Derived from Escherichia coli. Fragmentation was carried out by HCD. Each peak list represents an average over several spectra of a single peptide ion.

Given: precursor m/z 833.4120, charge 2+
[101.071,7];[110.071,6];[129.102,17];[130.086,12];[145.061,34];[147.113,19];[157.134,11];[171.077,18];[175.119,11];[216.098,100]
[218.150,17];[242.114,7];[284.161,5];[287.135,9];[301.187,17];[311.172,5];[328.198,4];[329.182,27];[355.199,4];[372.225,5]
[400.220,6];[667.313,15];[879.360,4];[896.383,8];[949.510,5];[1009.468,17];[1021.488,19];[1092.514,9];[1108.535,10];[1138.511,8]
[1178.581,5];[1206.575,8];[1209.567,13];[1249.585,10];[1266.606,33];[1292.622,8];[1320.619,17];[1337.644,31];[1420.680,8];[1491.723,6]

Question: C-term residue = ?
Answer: Residue: lysine (K).

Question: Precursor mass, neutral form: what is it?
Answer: 1664.809 Da, where the mass equals 2 times (m/z − 1.00728).

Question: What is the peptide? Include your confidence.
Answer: SGALAGTVLNDANNQAK with a sodium ion in place of a proton (+21.982 Da); the site is not settled
Posterior probability: 0.99

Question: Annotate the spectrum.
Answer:
ion	m/z
y1	147.113
y2	218.150
y8	896.383
y9	1009.468
y10	1108.535
y12	1266.606
y13	1337.644
b2	145.061
b3	216.098
b4	329.182
b5	400.220
b11	1021.488
b13	1206.575
b14	1320.619
y1-H2O	129.102
y1-NH3	130.086
y3-H2O	328.198
y8-NH3	879.360
y12-NH3	1249.585
b4-H2O	311.172
a4	301.187
a5	372.225
a13	1178.581
a14	1292.622
imm Q	101.071

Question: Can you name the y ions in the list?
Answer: y1, y2, y8, y9, y10, y12 and y13.

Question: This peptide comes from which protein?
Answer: D-galactose/methyl-galactoside binding periplasmic protein MglB (mglB, P0AEE5), residues 270 to 286.

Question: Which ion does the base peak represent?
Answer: m/z 216.098 is assigned as b3, that is, the first 3 residues (SGA), charge 1+.